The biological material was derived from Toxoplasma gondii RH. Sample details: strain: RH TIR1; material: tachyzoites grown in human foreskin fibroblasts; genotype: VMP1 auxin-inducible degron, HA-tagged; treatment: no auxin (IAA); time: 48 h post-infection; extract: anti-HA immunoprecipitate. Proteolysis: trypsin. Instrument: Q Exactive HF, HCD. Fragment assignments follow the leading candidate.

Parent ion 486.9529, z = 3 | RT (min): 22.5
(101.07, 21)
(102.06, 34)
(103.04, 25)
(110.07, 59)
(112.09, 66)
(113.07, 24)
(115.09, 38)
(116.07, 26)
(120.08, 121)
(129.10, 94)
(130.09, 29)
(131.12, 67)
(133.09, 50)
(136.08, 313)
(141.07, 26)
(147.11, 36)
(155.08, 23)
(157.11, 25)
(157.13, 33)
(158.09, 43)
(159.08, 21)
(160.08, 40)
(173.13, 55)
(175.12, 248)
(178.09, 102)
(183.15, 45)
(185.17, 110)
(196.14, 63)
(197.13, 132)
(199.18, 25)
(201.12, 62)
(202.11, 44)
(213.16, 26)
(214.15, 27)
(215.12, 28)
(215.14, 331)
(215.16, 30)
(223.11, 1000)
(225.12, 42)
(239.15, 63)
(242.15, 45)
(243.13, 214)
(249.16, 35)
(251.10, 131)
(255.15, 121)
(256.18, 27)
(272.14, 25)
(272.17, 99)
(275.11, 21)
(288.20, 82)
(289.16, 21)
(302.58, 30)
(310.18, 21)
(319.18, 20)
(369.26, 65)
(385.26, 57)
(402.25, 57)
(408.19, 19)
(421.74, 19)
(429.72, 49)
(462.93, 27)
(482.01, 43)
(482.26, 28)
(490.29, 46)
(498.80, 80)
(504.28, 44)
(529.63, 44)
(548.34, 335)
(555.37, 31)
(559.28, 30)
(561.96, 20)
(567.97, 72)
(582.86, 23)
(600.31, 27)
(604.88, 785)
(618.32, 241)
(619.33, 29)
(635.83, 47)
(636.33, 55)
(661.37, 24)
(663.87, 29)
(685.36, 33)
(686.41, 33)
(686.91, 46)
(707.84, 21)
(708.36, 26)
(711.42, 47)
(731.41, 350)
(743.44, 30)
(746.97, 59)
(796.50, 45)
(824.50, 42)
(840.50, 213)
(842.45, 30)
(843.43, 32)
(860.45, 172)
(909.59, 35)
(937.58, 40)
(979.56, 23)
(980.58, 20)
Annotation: a2 (223.11); y11²⁺ (604.88); y10²⁺ (548.34); immonium Y (136.08); y1 (175.12); y8 (840.50); b2 (251.10); y2-NH3 (255.15); internal-LV-CO (185.17); y2 (272.17); y9²⁺ (498.80); immonium R-NH3 (112.09); internal-LVR (369.26); y3 (385.26); y12²⁺ isotope (686.91); y9-NH3²⁺ (490.29); y1-NH3 (158.09); y12²⁺ (686.41); y5 (555.37); y7 (743.44); internal-VR (256.18); internal-LV (213.16); internal-TG-H2O (141.07); y1-H2O (157.11); y9-NH3 (979.56); b5²⁺ (310.18); internal-TG (159.08)
Candidate sequences: {"SYLVRPSTGIIPR": "confident"}
Modifications: none; Chemical formula: C66H111N19O18; Calculated mass: 1457.8354 Da; Precursor mass error: +1.0 ppm; Precursor neutral mass: 1457.837 Da; Stretches of unproven order: S7-T8, G9-I10